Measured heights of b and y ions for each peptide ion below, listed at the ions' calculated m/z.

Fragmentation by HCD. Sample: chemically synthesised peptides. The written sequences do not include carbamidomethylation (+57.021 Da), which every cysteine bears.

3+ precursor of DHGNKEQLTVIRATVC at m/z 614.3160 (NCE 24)
x = 179.048; y = 100.0; ann = y_1
x = 253.093; y = 56.2; ann = b_2
x = 278.117; y = 21.2; ann = y_2
x = 310.115; y = 4.5; ann = b_3
x = 341.151; y = 3.5; ann = b_6++
x = 360.197; y = 0.6; ann = y_6++
x = 379.165; y = 2.6; ann = y_3
x = 405.180; y = 17.0; ann = b_7++
x = 409.731; y = 1.2; ann = y_7++
x = 424.158; y = 4.8; ann = b_4
x = 450.202; y = 3.5; ann = y_4
x = 460.255; y = 2.8; ann = y_8++
x = 461.723; y = 42.3; ann = b_8++
x = 512.246; y = 32.7; ann = b_9++
x = 516.797; y = 1.3; ann = y_9++
x = 552.253; y = 4.4; ann = b_5
x = 561.781; y = 25.9; ann = b_10++
x = 580.826; y = 1.5; ann = y_10++
x = 606.303; y = 17.8; ann = y_5
x = 618.323; y = 5.5; ann = b_11++
x = 681.295; y = 3.7; ann = b_6
x = 696.373; y = 5.9; ann = b_12++
x = 709.395; y = 2.5; ann = y_12++
x = 719.387; y = 47.9; ann = y_6
x = 731.892; y = 5.6; ann = b_13++
x = 766.417; y = 3.9; ann = y_13++
x = 782.416; y = 31.8; ann = b_14++
x = 794.927; y = 54.1; ann = y_14++
x = 809.354; y = 5.2; ann = b_7
x = 818.455; y = 41.2; ann = y_7
x = 831.950; y = 64.3; ann = b_15++
x = 919.503; y = 46.1; ann = y_8
x = 922.438; y = 4.6; ann = b_8
x = 1023.485; y = 1.5; ann = b_9
x = 1032.587; y = 10.8; ann = y_9
x = 1160.646; y = 1.7; ann = y_10
x = 1289.688; y = 1.1; ann = y_11

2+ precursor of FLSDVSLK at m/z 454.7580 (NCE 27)
x = 147.113; y = 2.2; ann = y_1
x = 260.197; y = 3.2; ann = y_2
x = 261.160; y = 14.3; ann = b_2
x = 347.229; y = 5.6; ann = y_3
x = 348.192; y = 1.1; ann = b_3
x = 381.224; y = 1.7; ann = y_7++
x = 446.297; y = 9.0; ann = y_4
x = 463.219; y = 0.3; ann = b_4
x = 561.324; y = 4.4; ann = y_5
x = 648.356; y = 100.0; ann = y_6
x = 761.440; y = 20.8; ann = y_7

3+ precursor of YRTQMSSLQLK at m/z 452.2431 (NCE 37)
x = 147.113; y = 25.6; ann = y_1
x = 211.113; y = 1.2; ann = b_3++
x = 260.197; y = 37.6; ann = y_2
x = 275.143; y = 4.6; ann = b_4++
x = 320.172; y = 22.6; ann = b_2
x = 388.255; y = 14.7; ann = y_3
x = 421.219; y = 24.3; ann = b_3
x = 501.340; y = 21.4; ann = y_4
x = 549.278; y = 100.0; ann = b_4
x = 588.372; y = 31.3; ann = y_5
x = 675.404; y = 39.2; ann = y_6
x = 680.318; y = 12.8; ann = b_5
x = 767.350; y = 1.5; ann = b_6
x = 806.444; y = 3.8; ann = y_7
x = 854.383; y = 2.4; ann = b_7

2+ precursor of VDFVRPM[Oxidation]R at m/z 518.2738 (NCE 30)
x = 175.119; y = 18.5; ann = y_1
x = 215.103; y = 12.6; ann = b_2
x = 337.692; y = 2.0; ann = y_5++
x = 362.171; y = 10.9; ann = b_3
x = 411.226; y = 100.0; ann = y_6++
x = 419.207; y = 9.6; ann = y_3
x = 461.239; y = 1.5; ann = b_4
x = 468.740; y = 4.5; ann = y_7++
x = 575.308; y = 1.2; ann = y_4
x = 617.341; y = 8.9; ann = b_5
x = 861.429; y = 5.2; ann = b_7

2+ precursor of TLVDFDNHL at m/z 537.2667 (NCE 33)
x = 132.102; y = 4.9; ann = y_1
x = 215.139; y = 100.0; ann = b_2
x = 269.161; y = 36.5; ann = y_2
x = 314.207; y = 3.7; ann = b_3
x = 383.204; y = 21.8; ann = y_3
x = 429.234; y = 2.4; ann = b_4
x = 498.231; y = 13.5; ann = y_4
x = 645.299; y = 40.0; ann = y_5
x = 760.326; y = 72.2; ann = y_6
x = 859.394; y = 94.1; ann = y_7
x = 972.479; y = 4.1; ann = y_8

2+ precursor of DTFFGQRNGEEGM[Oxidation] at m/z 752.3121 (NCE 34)
x = 166.053; y = 100.0; ann = y_1
x = 217.082; y = 41.2; ann = b_2
x = 223.075; y = 91.6; ann = y_2
x = 352.117; y = 8.6; ann = y_3
x = 364.150; y = 21.7; ann = b_3
x = 511.219; y = 2.8; ann = b_4
x = 538.181; y = 3.0; ann = y_5
x = 570.741; y = 4.1; ann = y_10++
x = 652.224; y = 2.6; ann = y_6
x = 808.325; y = 20.0; ann = y_7
x = 852.400; y = 15.2; ann = b_7
x = 936.384; y = 15.2; ann = y_8
x = 966.443; y = 6.8; ann = b_8
x = 993.405; y = 76.2; ann = y_9
x = 1023.464; y = 7.3; ann = b_9
x = 1140.474; y = 36.0; ann = y_10
x = 1152.507; y = 26.7; ann = b_10
x = 1281.549; y = 17.3; ann = b_11
x = 1287.542; y = 4.0; ann = y_11
x = 1338.571; y = 9.1; ann = b_12

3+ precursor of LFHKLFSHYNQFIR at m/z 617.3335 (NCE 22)
x = 175.119; y = 19.1; ann = y_1
x = 261.160; y = 26.9; ann = b_2
x = 288.203; y = 7.3; ann = y_2
x = 398.219; y = 30.7; ann = b_3
x = 420.722; y = 6.0; ann = y_6++
x = 489.251; y = 9.5; ann = y_7++
x = 505.782; y = 29.8; ann = b_8++
x = 526.314; y = 14.3; ann = b_4
x = 532.767; y = 6.2; ann = y_8++
x = 587.314; y = 36.3; ann = b_9++
x = 606.301; y = 28.4; ann = y_9++
x = 639.398; y = 8.0; ann = b_5
x = 644.335; y = 10.6; ann = b_10++
x = 662.844; y = 53.8; ann = y_10++
x = 677.373; y = 31.0; ann = y_5
x = 708.365; y = 9.3; ann = b_11++
x = 726.891; y = 84.6; ann = y_11++
x = 795.420; y = 100.0; ann = y_12++
x = 838.441; y = 6.2; ann = b_13++
x = 840.436; y = 34.9; ann = y_6
x = 868.955; y = 13.2; ann = y_13++

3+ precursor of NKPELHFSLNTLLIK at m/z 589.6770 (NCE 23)
x = 147.113; y = 3.9; ann = y_1
x = 243.145; y = 8.7; ann = b_2
x = 260.197; y = 3.2; ann = y_2
x = 360.195; y = 13.0; ann = b_6++
x = 373.281; y = 0.6; ann = y_3
x = 433.730; y = 7.2; ann = b_7++
x = 469.241; y = 4.6; ann = b_4
x = 477.246; y = 4.8; ann = b_8++
x = 524.824; y = 2.2; ann = y_9++
x = 533.788; y = 1.7; ann = b_9++
x = 582.325; y = 2.4; ann = b_5
x = 587.413; y = 0.6; ann = y_5
x = 593.353; y = 3.8; ann = y_10++
x = 641.333; y = 2.2; ann = b_11++
x = 649.895; y = 8.4; ann = y_11++
x = 697.875; y = 5.2; ann = b_12++
x = 701.456; y = 2.7; ann = y_6
x = 719.383; y = 2.8; ann = b_6
x = 754.417; y = 8.8; ann = b_13++
x = 762.943; y = 100.0; ann = y_13++
x = 810.959; y = 3.2; ann = b_14++
x = 814.540; y = 2.7; ann = y_7
x = 826.990; y = 0.9; ann = y_14++
x = 901.572; y = 9.9; ann = y_8
x = 1048.640; y = 8.9; ann = y_9

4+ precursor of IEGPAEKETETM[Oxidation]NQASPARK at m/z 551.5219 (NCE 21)
x = 147.113; y = 0.3; ann = y_1
x = 236.156; y = 0.5; ann = y_4++
x = 243.134; y = 21.3; ann = b_2
x = 279.672; y = 0.6; ann = y_5++
x = 300.155; y = 2.1; ann = b_3
x = 427.716; y = 0.7; ann = b_8++
x = 436.241; y = 0.6; ann = y_8++
x = 450.554; y = 0.4; ann = y_12+++
x = 471.304; y = 2.5; ann = y_4
x = 509.759; y = 0.6; ann = y_9++
x = 536.267; y = 1.6; ann = y_14+++
x = 542.761; y = 2.4; ann = b_10++
x = 558.336; y = 3.2; ann = y_5
x = 560.282; y = 1.9; ann = y_10++
x = 579.281; y = 0.5; ann = y_15+++
x = 593.285; y = 0.4; ann = b_11++
x = 597.288; y = 0.7; ann = b_6
x = 602.960; y = 0.6; ann = y_16+++
x = 624.804; y = 1.2; ann = y_11++
x = 629.373; y = 2.6; ann = y_6
x = 635.311; y = 6.5; ann = y_17+++
x = 654.318; y = 100.0; ann = y_18+++
x = 666.803; y = 1.2; ann = b_12++
x = 675.328; y = 1.4; ann = y_12++
x = 697.332; y = 33.5; ann = y_19+++
x = 739.849; y = 1.5; ann = y_13++
x = 757.432; y = 0.3; ann = y_7
x = 787.854; y = 0.6; ann = b_14++
x = 803.896; y = 0.5; ann = y_14++
x = 823.372; y = 0.4; ann = b_15++
x = 868.418; y = 0.3; ann = y_15++

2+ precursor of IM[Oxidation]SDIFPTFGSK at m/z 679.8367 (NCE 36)
x = 147.113; y = 5.3; ann = y_1
x = 234.145; y = 5.7; ann = y_2
x = 261.127; y = 15.6; ann = b_2
x = 291.166; y = 16.9; ann = y_3
x = 348.159; y = 3.5; ann = b_3
x = 392.205; y = 0.9; ann = y_7++
x = 438.235; y = 26.9; ann = y_4
x = 463.186; y = 11.8; ann = b_4
x = 539.282; y = 7.2; ann = y_5
x = 576.270; y = 0.9; ann = b_5
x = 636.335; y = 100.0; ann = y_6
x = 783.404; y = 36.2; ann = y_7
x = 896.488; y = 10.3; ann = y_8
x = 1011.515; y = 7.2; ann = y_9
x = 1098.547; y = 26.9; ann = y_10
x = 1245.582; y = 1.1; ann = y_11

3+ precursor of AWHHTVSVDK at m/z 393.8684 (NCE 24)
x = 147.113; y = 17.0; ann = y_1
x = 224.624; y = 1.1; ann = y_4++
x = 258.124; y = 18.8; ann = b_2
x = 262.140; y = 18.8; ann = y_2
x = 266.624; y = 2.6; ann = b_4++
x = 274.158; y = 0.4; ann = y_5++
x = 317.148; y = 7.8; ann = b_5++
x = 324.682; y = 1.4; ann = y_6++
x = 361.208; y = 4.2; ann = y_3
x = 366.682; y = 6.3; ann = b_6++
x = 393.211; y = 19.9; ann = y_7++
x = 395.183; y = 7.7; ann = b_3
x = 410.198; y = 5.6; ann = b_7++
x = 448.240; y = 42.8; ann = y_4
x = 459.733; y = 2.2; ann = b_8++
x = 461.741; y = 100.0; ann = y_8++
x = 517.246; y = 11.9; ann = b_9++
x = 532.242; y = 6.3; ann = b_4
x = 547.309; y = 11.8; ann = y_5
x = 554.780; y = 25.0; ann = y_9++
x = 633.289; y = 5.8; ann = b_5
x = 648.356; y = 15.7; ann = y_6
x = 732.358; y = 2.0; ann = b_6
x = 785.415; y = 15.7; ann = y_7
x = 819.390; y = 1.9; ann = b_7
x = 922.474; y = 0.5; ann = y_8

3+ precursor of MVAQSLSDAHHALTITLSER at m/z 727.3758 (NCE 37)
x = 175.119; y = 25.6; ann = y_1
x = 231.116; y = 82.1; ann = b_2
x = 302.153; y = 14.4; ann = b_3
x = 391.194; y = 14.9; ann = y_3
x = 504.278; y = 9.0; ann = y_4
x = 517.244; y = 2.5; ann = b_5
x = 570.822; y = 20.8; ann = y_10++
x = 605.325; y = 30.2; ann = y_5
x = 630.328; y = 2.0; ann = b_6
x = 639.352; y = 19.8; ann = y_11++
x = 674.870; y = 13.1; ann = y_12++
x = 718.409; y = 18.5; ann = y_6
x = 732.384; y = 7.2; ann = y_13++
x = 775.900; y = 23.7; ann = y_14++
x = 819.457; y = 43.6; ann = y_7
x = 832.442; y = 10.3; ann = y_15++
x = 875.958; y = 45.5; ann = y_16++
x = 932.541; y = 56.0; ann = y_8
x = 939.987; y = 4.7; ann = y_17++
x = 975.506; y = 34.5; ann = y_18++
x = 1003.578; y = 100.0; ann = y_9
x = 1140.637; y = 83.2; ann = y_10
x = 1277.696; y = 19.5; ann = y_11
x = 1348.733; y = 7.5; ann = y_12
x = 1463.760; y = 3.9; ann = y_13
x = 1550.792; y = 6.7; ann = y_14
x = 1750.908; y = 1.8; ann = y_16